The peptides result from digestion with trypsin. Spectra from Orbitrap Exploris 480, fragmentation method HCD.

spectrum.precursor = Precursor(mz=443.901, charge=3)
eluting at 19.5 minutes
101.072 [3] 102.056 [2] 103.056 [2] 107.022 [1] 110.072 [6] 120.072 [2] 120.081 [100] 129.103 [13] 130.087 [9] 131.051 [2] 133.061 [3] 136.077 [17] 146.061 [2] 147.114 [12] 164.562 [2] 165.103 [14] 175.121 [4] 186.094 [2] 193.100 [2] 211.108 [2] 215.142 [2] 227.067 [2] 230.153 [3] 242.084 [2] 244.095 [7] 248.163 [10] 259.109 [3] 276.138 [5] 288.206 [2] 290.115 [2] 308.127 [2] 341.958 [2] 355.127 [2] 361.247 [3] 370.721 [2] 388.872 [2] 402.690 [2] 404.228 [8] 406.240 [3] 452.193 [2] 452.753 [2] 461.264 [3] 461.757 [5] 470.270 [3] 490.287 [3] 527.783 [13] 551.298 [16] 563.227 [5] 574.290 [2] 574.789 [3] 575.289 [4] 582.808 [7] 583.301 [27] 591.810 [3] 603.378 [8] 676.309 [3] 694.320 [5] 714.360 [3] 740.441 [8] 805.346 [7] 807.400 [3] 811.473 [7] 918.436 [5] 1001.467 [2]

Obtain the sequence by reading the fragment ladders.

The precursor's neutral mass is 1328.681 Da, given m/z 443.901 and charge 3+.

y ions, from the C-terminus, starting at water plus a proton (19.018):
y1 147.114: +128.096 = K
y2 248.163: +101.049 = T
y3 361.247: +113.084 = L/I
y4 490.287: +129.040 = E
y5 603.378: +113.091 = L/I
y6 740.441: +137.063 = H
y7 811.473: +71.032 = A
Interval from the last y ion to the full peptide (MH+): 518.22 = a stretch of undetermined residues

Partial sequence: [518.22]AHLELTK. L = Leu or Ile.

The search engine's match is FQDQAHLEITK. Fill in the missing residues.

FQDQ weighs 518.213, for the gap of 518.22.
The whole peptide comes to 1328.672 Da, against 1328.681 measured.

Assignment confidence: confident
Interpreted peaks: 101.072 -> Imm-Q | 102.056 -> Imm-E | 110.072 -> Imm-H | 120.081 -> Imm-F | 129.103 -> y1-H2O | 130.087 -> y1-NH3 | 147.114 -> y1 | 215.142 -> int. IT | 230.153 -> y2-H2O | 244.095 -> int. QD | 248.163 -> y2 | 259.109 -> b2-NH3 | 276.138 -> b2 | 361.247 -> y3 | 370.721 -> y6++ | 406.240 -> y7++ | 452.193 -> int. DQAH | 461.264 -> y8-H2O++ | 461.757 -> y8-NH3++ | 470.270 -> y8++ | 490.287 -> y4 | 527.783 -> y9++ | 582.808 -> y10-H2O++ | 583.301 -> y10-NH3++ | 591.810 -> y10++ | 603.378 -> y5 | 740.441 -> y6 | 811.473 -> y7